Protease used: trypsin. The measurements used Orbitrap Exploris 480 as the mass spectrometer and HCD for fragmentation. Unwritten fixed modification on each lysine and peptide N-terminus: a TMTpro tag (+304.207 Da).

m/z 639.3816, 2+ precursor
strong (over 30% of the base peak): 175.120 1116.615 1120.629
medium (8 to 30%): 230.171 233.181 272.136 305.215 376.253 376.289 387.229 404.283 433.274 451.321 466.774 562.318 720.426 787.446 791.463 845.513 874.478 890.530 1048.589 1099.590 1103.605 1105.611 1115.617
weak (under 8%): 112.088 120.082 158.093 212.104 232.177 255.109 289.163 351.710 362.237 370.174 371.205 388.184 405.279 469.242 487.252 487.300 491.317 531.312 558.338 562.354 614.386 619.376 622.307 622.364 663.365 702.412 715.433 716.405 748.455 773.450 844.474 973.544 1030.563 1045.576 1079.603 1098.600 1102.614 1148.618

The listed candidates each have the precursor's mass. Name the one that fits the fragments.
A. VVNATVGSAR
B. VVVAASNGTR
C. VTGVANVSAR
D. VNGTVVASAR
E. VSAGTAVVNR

E, which is VSAGTAVVNR. Totals of matched b and y ions: 3 for A, 3 for B, 5 for C, 3 for D and 14 for E.

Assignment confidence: almost certain
Peak assignments:
112.088,imm(R-NH3)
158.093,y1-NH3
175.120,y1
272.136,y2-NH3
289.163,y2
305.215,tag ion
371.205,y3-NH3
376.289,a1
404.283,b1
487.300,y4
491.317,b2
558.338,y5
562.354,b3
619.376,b4
702.412,b5-H2O
716.405,y7
720.426,b5
773.450,b6-H2O
787.446,y8
791.463,b6
874.478,y9
890.530,b7